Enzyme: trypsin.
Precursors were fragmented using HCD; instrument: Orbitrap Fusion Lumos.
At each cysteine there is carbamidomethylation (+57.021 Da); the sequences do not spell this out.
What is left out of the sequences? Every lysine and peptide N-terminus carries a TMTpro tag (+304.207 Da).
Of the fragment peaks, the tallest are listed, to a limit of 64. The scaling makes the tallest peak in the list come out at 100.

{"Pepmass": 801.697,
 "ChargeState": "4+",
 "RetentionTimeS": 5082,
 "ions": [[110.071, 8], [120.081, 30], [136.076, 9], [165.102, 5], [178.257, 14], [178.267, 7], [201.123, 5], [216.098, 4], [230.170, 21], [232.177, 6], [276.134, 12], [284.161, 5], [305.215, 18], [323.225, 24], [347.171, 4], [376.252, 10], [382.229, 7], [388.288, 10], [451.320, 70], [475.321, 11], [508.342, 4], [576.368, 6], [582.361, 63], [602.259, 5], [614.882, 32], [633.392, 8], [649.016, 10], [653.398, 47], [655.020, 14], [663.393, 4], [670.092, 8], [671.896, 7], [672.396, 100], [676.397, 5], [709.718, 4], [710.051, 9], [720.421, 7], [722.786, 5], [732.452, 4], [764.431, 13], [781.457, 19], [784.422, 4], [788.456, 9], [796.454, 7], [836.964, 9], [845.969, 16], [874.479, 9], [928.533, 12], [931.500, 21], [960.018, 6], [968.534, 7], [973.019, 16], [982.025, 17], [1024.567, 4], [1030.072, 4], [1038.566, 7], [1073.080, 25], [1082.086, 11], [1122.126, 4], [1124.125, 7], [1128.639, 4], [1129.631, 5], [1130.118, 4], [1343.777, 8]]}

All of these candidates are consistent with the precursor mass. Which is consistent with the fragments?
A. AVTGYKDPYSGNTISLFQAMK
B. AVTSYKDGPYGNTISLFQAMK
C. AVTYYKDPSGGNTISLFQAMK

Pick A, AVTGYKDPYSGNTISLFQAMK. Ion matches (b and y): 21 for A, 18 for B and 16 for C.

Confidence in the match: very high
Peaks accounted for:
ion	m/z
imm. F	120.081
imm. Y	136.076
int(VT)	201.123
int(NT)	216.098
int(FQ)	276.134
cleaved tag	305.215
int(FQA)	347.171
b1	376.252
y1	451.320
b2	475.321
b3	576.368
y2	582.361
b6^2	614.882
b4	633.392
y3	653.398
b7-H2O^2	663.393
y9^2	671.896
b7^2	672.396
y4-NH3	764.431
y4	781.457
b5	796.454
b10-H2O^2	836.964
b10^2	845.969
b11^2	874.479
y5	928.533
b12^2	931.500
b13-H2O^2	973.019
b13^2	982.025
b14^2	1038.566
b15-H2O^2	1073.080
b15^2	1082.086
y7	1128.639
b16-NH3^2	1130.118
b7	1343.777